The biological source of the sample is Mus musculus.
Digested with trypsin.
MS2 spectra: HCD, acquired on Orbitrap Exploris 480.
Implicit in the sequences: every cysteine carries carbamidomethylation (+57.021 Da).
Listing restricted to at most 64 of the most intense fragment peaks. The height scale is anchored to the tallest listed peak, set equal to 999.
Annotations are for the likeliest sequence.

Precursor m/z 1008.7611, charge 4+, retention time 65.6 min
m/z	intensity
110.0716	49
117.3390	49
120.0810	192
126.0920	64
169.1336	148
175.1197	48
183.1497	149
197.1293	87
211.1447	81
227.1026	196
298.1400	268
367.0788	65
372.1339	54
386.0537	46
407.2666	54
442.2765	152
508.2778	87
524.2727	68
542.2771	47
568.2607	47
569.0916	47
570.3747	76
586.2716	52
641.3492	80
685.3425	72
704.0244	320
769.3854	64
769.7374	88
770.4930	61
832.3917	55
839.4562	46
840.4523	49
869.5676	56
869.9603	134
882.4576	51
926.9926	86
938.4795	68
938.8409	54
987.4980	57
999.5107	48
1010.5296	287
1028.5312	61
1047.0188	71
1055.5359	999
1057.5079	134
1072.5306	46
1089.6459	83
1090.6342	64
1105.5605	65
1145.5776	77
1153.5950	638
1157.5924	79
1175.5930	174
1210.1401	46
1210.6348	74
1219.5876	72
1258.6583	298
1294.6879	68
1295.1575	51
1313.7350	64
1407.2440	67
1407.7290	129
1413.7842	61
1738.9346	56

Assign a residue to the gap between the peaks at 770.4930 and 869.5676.
Between the peaks lies a gap of 99.0746, matching valine (V), for which the residue mass is 99.0684.

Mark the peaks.
175.1197 (y1); 442.2765 (y4); 570.3747 (y5); 770.4930 (y7); 869.5676 (y8); 1089.6459 (y10); 1313.7350 (y12); 1738.9346 (y16); 869.9603 (y16++); 926.9926 (y17++); 1055.5359 (y19++); 704.0244 (y19+++); 1153.5950 (y21++); 769.3854 (y21+++); 1210.1401 (y22++); 1258.6583 (y23++); 839.4562 (y23+++); 1407.2440 (y26++); 938.4795 (y26+++); 987.4980 (y27+++); 586.2716 (b4); 685.3425 (b5); 1072.5306 (b9); 1219.5876 (b10); 1010.5296 (b18++); 1047.0188 (y19-NH3++); 568.2607 (b4-H2O); 169.1336 (PV-CO internal); 183.1497 (PL-CO internal); 197.1293 (PV internal); 211.1447 (PL internal); 227.1026 (PE internal); 298.1400 (PEA internal); 372.1339 (PCN internal); 407.2666 (PLPV internal); 508.2778 (PEAPL internal); 110.0716 (imm. H); 120.0810 (imm. F); 1210.6348 (y22++ 13C)

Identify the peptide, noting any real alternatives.
ELEK[+86.0004]VTGTQFPEAPLPVPCNPNDVSHGYVTVKPGIR
Certainty: confident

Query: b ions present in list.
b4, b5, b9, b10 and b18.

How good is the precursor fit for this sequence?
Compared with the calculated m/z (1008.7597), the error amounts to +1.3 ppm.

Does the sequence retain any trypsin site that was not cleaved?
Zero.